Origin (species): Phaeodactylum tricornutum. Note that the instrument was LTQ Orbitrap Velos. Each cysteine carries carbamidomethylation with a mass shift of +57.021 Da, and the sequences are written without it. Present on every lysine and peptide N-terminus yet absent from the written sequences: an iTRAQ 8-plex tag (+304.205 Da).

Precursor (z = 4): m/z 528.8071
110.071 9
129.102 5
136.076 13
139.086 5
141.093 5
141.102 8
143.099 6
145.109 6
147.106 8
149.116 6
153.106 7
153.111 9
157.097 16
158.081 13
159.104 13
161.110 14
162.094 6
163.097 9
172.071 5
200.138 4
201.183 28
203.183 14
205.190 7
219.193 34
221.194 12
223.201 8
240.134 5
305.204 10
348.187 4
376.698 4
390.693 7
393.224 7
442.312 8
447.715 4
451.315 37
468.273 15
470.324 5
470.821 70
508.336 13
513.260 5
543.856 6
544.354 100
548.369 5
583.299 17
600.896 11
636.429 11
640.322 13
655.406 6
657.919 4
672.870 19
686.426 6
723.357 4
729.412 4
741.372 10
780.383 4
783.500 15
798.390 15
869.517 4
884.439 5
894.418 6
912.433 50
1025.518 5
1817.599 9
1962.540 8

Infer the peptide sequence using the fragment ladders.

Taking the precursor at m/z 528.8071 with its charge of 4+, we get a neutral mass of 2111.199 Da.

From the N-terminus, the b series, with one proton (1.007) as its origin:
b1 468.273: +467.266 = Y with the terminal +304.21
b2 583.299: +115.026 = D
b3 640.322: +57.023 = G
b4 741.372: +101.050 = T
b5 798.390: +57.018 = G
b6 912.433: +114.043 = N
b7 1025.518: +113.085 = L/I
Difference between MH+ less water and the last b ion: 1068.68 = a gap, left open

Partial sequence: YDGTGNL<1068.68>. L stands for leucine or isoleucine, which have the same mass.

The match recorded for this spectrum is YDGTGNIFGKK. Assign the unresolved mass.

1068.68 = FGK(+304.21)K(+304.21) (calculated 1068.691)
Calculated mass 2111.214 Da; observed 2111.199 Da.

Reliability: 99%
Annotated peaks: 136.08 -> Imm-Y | 172.07 -> GN internal | 442.31 -> y_2++ | 451.32 -> y_1 | 468.27 -> b_1 | 470.82 -> y_3++ | 544.35 -> y_4++ | 583.30 -> b_2 | 600.90 -> y_5++ | 640.32 -> b_3 | 657.92 -> y_6++ | 686.43 -> y_7++ | 723.36 -> b_4-H2O | 741.37 -> b_4 | 780.38 -> b_5-H2O | 798.39 -> b_5 | 884.44 -> a_6 | 894.42 -> b_6-H2O | 912.43 -> b_6 | 1025.52 -> b_7